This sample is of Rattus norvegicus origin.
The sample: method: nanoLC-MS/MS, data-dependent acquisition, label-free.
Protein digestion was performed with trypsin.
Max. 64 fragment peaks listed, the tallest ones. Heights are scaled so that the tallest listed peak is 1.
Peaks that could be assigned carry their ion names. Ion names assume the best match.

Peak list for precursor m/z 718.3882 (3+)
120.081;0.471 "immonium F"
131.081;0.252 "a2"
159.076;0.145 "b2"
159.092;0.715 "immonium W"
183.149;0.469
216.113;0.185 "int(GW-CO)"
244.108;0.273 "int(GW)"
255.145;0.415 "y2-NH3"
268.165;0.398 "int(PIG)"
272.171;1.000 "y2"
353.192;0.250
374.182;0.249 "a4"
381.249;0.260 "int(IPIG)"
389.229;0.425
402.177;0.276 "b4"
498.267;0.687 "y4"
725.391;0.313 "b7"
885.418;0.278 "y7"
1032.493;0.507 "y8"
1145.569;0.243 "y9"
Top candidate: SAGWIIPIGLLFC(cam)NLPEPR 90%
Calculated monoisotopic mass: 2152.1503 Da | Stretches of unproven order: S1-A2, G3-W4, I5-P7, I8-L10, C13-L15, P16-E17, P18-R19